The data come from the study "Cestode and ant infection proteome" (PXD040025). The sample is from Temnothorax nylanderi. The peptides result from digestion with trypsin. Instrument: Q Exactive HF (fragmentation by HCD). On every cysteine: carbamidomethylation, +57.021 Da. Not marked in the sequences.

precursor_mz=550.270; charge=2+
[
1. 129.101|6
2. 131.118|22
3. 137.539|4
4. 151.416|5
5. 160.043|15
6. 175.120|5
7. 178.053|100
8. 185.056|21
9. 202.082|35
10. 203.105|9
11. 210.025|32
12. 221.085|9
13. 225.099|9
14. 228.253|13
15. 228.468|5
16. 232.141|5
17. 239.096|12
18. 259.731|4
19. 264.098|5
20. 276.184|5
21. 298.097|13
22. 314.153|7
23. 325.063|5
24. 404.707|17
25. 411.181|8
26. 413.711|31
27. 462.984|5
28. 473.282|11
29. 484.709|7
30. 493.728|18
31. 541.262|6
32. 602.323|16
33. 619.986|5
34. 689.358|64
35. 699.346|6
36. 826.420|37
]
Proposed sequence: LCHSEIQGR
Match confidence: firm
Other contenders: n/a
Theoretical neutral mass: 1098.5240 Da
Intensity explained: 38%
Stretches of unproven order: I6-Q7
Fragment assignments:
  175.12 y1
  232.14 y2
  473.28 y4
  602.32 y5
  689.36 y6
  826.42 y7
  413.71 y7++
  493.73 y8++
  411.18 b3
  404.71 y7-H2O++
  541.26 precursor-H2O++